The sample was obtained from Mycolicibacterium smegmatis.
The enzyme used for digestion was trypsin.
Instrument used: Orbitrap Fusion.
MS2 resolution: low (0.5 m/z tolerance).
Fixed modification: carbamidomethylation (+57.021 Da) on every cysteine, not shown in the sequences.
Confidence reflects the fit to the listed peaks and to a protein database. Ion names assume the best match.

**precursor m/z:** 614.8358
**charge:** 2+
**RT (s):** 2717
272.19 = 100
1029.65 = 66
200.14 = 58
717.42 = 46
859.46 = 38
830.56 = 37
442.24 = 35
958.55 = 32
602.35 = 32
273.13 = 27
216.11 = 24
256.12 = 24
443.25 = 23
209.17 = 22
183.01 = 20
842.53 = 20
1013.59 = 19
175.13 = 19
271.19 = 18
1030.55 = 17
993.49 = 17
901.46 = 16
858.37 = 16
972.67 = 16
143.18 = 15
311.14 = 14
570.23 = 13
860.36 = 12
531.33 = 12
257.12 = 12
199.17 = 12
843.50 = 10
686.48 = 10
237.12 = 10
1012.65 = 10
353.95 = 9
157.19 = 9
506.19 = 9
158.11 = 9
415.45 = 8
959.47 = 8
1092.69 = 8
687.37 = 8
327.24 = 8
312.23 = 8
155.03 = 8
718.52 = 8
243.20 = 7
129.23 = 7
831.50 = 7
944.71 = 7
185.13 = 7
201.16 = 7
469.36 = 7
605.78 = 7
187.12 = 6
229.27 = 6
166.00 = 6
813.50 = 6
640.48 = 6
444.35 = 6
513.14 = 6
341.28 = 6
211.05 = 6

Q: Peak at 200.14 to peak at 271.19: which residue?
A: The match is alanine (A): gap 71.05, residue mass 71.04.

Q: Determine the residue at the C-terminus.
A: Arginine, i.e. R.

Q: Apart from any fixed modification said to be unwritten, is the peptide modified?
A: No, none to report.

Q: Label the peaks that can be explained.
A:
175.13,y1
444.35,y4
531.33,y5
602.35,y6
717.42,y7
830.56,y8
901.46,y9
958.55,y10
1029.65,y11
200.14,b2
271.19,b3
842.53,b10
157.19,y1-H2O
813.50,y8-NH3
442.24,y9-H2O^2+
183.01,b2-NH3
311.14,b4-NH3
243.20,a3
605.78,precursor-H2O^2+
718.52,y7 iso1
831.50,y8 iso1
843.50,b10 iso1
959.47,y10 iso1
1030.55,y11 iso1

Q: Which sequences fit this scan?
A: AQAGALDASGVLR 0.99

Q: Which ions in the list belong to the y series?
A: y1, y4, y5, y6, y7, y8, y9, y10 and y11.